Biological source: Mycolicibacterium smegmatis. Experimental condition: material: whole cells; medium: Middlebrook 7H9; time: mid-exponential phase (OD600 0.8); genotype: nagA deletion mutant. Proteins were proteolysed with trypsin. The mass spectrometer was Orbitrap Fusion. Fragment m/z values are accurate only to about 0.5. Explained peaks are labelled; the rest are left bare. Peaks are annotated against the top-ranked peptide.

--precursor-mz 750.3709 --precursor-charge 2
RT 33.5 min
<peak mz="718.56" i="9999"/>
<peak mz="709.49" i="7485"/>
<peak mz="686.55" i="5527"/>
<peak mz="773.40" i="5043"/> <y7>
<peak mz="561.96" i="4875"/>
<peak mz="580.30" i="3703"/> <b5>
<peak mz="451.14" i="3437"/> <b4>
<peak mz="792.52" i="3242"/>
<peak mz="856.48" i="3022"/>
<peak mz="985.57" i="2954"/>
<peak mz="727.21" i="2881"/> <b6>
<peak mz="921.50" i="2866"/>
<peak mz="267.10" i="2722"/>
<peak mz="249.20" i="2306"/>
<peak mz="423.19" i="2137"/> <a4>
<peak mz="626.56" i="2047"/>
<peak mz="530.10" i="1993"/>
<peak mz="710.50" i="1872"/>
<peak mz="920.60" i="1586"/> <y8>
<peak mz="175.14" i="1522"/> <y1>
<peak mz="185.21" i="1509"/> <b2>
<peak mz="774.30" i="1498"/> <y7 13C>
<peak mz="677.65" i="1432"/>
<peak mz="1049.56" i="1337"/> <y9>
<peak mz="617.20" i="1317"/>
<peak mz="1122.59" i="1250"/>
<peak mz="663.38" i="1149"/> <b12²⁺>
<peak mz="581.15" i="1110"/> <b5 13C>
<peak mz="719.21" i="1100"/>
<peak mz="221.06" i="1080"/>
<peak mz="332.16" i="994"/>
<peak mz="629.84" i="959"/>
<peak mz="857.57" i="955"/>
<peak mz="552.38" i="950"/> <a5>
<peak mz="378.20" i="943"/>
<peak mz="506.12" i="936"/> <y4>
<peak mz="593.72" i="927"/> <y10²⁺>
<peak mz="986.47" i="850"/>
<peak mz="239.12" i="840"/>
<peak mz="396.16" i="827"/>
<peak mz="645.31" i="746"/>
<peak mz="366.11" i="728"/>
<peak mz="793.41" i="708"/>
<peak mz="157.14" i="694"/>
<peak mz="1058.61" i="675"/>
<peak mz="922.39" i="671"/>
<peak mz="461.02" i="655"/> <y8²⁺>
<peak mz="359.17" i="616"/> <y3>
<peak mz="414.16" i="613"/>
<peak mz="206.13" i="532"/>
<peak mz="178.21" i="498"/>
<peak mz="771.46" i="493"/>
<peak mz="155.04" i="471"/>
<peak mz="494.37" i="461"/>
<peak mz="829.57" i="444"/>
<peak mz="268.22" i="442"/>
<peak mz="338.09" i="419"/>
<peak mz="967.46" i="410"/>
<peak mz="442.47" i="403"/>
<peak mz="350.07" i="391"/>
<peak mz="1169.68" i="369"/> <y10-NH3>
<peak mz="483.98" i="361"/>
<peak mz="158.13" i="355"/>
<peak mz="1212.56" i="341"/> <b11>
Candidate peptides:
  LAEHEM[Oxidation]PGLM[Oxidation]ALR (very high)
Modified residues: oxidation on M6 and oxidation on M10
Theoretical neutral mass: 1498.7272 Da
Matched intensity: 30%
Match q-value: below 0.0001
Protein match: Adenosylhomocysteinase (ahcY, A4ZHR8)
Protein positions: 31-43
Species: Mycolicibacterium smegmatis
Observed mass: 1498.727 Da